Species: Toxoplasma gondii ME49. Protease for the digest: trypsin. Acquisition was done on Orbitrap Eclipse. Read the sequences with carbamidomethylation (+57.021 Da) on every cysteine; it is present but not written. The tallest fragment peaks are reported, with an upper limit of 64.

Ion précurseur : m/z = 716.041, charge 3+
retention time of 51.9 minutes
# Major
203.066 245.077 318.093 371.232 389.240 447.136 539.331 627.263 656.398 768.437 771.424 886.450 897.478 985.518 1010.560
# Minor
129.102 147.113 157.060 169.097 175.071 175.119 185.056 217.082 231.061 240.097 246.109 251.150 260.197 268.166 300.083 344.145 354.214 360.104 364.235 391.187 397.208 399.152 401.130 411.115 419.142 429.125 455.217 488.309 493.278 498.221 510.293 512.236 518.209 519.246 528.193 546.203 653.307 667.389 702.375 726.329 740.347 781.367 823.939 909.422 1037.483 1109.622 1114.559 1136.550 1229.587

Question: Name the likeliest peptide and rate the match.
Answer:
1. IHLECQQQVIETQPAPVR - high

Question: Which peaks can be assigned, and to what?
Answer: y1 (175.12), y5 (539.33), y6 (667.39), y7 (768.44), y8 (897.48), y9 (1010.56), y10 (1109.62), b2 (251.15), b3 (364.24), b4 (493.28), b5 (653.31), b6 (781.37), b6^2 (391.19), b7 (909.42), b7^2 (455.22), b8 (1037.48), b8^2 (519.25), b9 (1136.55), y3-NH3 (354.21), APV internal (268.17)

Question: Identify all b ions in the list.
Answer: b2, b3, b4, b5, b6, b7, b8 and b9.

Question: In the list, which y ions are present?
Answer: y1, y5, y6, y7, y8, y9 and y10.

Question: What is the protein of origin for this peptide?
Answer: Multi-pass transmembrane protein (TGME49_267620, A0A125YH16), residues 180 to 197.

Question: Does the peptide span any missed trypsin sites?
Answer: Missed cleavages: none.